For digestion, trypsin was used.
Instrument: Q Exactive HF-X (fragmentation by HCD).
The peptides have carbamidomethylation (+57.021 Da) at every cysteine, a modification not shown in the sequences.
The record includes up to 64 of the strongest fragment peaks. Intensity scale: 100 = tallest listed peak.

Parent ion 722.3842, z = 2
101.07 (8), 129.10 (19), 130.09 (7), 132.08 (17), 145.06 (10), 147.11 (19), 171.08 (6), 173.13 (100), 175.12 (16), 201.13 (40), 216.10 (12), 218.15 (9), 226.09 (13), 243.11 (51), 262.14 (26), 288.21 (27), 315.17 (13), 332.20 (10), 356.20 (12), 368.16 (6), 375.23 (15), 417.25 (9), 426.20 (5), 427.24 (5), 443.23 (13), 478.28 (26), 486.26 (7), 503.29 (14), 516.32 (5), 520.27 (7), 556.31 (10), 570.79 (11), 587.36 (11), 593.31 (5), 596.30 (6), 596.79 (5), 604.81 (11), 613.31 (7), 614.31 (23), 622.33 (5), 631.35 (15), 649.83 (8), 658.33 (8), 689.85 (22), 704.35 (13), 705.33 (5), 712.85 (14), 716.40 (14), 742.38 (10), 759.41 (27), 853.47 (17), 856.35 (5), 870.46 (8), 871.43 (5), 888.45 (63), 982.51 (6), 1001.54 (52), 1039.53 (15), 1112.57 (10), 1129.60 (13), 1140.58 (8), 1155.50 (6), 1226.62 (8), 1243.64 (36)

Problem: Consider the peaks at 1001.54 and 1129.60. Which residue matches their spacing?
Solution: The residue matching the gap of 128.06 is glutamine (Q), residue mass 128.06.

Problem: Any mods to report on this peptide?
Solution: Yes, as follows: deamidation on N11.

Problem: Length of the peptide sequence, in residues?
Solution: 12 residues.

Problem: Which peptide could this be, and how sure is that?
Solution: TVNQLEQQQLN[+0.9840]K (0.99)

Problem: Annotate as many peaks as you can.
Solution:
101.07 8 imm. Q
129.10 19 y1-H2O
130.09 7 y1-NH3
132.08 17 unassigned
145.06 10 unassigned
147.11 19 y1
171.08 6 unassigned
173.13 100 a2
175.12 16 unassigned
201.13 40 b2
216.10 12 unassigned
218.15 9 unassigned
226.09 13 unassigned
243.11 51 internal NQ
262.14 26 y2
288.21 27 unassigned
315.17 13 b3
332.20 10 unassigned
356.20 12 internal NQL
368.16 6 unassigned
375.23 15 y3
417.25 9 unassigned
426.20 5 b4-NH3
427.24 5 unassigned
443.23 13 b4
478.28 26 unassigned
486.26 7 y4-NH3
503.29 14 y4
516.32 5 unassigned
520.27 7 unassigned
556.31 10 unassigned
570.79 11 unassigned
587.36 11 unassigned
593.31 5 unassigned
596.30 6 unassigned
596.79 5 unassigned
604.81 11 unassigned
613.31 7 unassigned
614.31 23 unassigned
622.33 5 y10++
631.35 15 y5
649.83 8 unassigned
658.33 8 unassigned
689.85 22 unassigned
704.35 13 unassigned
705.33 5 unassigned
712.85 14 unassigned
716.40 14 unassigned
742.38 10 y6-NH3
759.41 27 y6
853.47 17 unassigned
856.35 5 unassigned
870.46 8 unassigned
871.43 5 y7-NH3
888.45 63 y7
982.51 6 unassigned
1001.54 52 y8
1039.53 15 unassigned
1112.57 10 y9-NH3
1129.60 13 y9
1140.58 8 unassigned
1155.50 6 unassigned
1226.62 8 y10-NH3
1243.64 36 y10

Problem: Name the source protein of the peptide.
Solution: NodB homology domain-containing protein (CKN69_08305, A0A5F0MEI6, Carnobacterium divergens), residues 45 to 56.

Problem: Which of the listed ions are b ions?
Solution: b2, b3 and b4.